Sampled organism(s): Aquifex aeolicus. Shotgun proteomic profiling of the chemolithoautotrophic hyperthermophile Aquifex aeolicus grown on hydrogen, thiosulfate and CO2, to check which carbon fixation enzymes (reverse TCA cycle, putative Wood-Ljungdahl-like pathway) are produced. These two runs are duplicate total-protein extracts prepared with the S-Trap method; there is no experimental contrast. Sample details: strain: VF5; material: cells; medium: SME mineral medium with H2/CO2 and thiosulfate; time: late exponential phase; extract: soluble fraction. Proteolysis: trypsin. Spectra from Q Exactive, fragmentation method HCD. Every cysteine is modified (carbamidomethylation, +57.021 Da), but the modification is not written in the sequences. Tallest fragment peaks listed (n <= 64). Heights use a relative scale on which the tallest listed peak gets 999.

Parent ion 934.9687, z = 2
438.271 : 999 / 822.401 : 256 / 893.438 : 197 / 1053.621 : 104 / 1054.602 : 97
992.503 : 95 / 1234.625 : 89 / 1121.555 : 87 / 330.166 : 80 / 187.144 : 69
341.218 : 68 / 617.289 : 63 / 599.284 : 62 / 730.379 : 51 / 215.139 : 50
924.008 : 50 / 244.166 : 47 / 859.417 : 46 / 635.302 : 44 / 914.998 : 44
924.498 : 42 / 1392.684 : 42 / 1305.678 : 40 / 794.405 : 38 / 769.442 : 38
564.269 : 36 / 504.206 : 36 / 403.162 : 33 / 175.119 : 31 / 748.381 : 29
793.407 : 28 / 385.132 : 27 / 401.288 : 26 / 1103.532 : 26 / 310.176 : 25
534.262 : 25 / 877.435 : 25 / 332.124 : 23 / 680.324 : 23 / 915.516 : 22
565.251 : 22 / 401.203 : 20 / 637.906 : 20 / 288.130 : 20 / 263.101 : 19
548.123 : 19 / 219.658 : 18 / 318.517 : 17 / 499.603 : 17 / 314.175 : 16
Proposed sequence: TIDFSALEVAPGDDPPPK (0.99)
Elemental formula: C84H129N19O29
Theoretical neutral mass: 1867.9204 Da
Observed mass: 1867.923 Da
Order not fixed by the main ion series: T1-I2, P11-D14, P17-K18
Explained peaks:
  244.166 y(2)
  341.218 y(3)
  438.271 y(4)
  822.401 y(8)
  893.438 y(9)
  992.503 y(10)
  1121.555 y(11)
  1234.625 y(12)
  1305.678 y(13)
  1392.684 y(14)
  215.139 b(2)
  330.166 b(3)
  564.269 b(5)
  635.302 b(6)
  748.381 b(7)
  877.435 b(8)
  1103.532 y(11)-H2O
  617.289 b(6)-H2O
  730.379 b(7)-H2O
  859.417 b(8)-H2O
  187.144 a(2)
  263.101 internal DF
  401.203 internal SALE